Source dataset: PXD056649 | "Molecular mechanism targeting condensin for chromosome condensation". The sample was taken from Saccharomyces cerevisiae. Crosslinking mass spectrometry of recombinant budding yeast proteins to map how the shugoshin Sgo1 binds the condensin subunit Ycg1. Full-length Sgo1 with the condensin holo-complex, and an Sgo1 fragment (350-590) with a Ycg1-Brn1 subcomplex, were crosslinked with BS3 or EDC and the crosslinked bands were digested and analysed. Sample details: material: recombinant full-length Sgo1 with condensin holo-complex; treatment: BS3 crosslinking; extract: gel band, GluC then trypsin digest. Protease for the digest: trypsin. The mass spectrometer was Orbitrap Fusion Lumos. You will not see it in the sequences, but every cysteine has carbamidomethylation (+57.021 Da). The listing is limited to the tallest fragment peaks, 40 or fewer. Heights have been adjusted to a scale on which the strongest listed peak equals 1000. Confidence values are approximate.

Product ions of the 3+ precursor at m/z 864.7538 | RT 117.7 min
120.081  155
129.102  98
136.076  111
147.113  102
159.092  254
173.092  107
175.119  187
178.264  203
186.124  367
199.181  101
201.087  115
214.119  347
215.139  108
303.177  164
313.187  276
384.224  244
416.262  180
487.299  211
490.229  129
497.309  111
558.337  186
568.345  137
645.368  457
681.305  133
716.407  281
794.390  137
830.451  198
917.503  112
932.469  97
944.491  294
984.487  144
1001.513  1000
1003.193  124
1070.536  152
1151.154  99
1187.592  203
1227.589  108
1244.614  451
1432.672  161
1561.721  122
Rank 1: NVVALACGFVEGMGWGNNASAAIQR - confident
Molecular formula: C111H174N34O34S2
Monoisotopic mass: 2591.2373 Da
Precursor error: +0.9 ppm
Explained intensity: 78%
Backbone bonds with an ion: 20 of 24
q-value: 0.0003
Protein match: Glycerol-3-phosphate dehydrogenase [NAD(+)] 2, mitochondrial (GPD2, P41911)
Precursor neutral mass: 2591.240 Da
Ion assignments: y10 at 1001.513 | y6 at 645.368 | y12 at 1244.614 | a2 at 186.124 | b2 at 214.119 | y9 at 944.491 | y7 at 716.407 | b3 at 313.187 | immonium W at 159.092 | b4 at 384.224 | y4 at 487.299 | y11 at 1187.592 | y8 at 830.451 | y1 at 175.119 | y5 at 558.337 | y3 at 416.262 | y2 at 303.177 | y14 at 1432.672 | immonium F at 120.081 | y10-NH3 at 984.487 | b6 at 568.345 | y15 at 1561.721 | b5 at 497.309 | y12-NH3 at 1227.589 | b9 at 932.469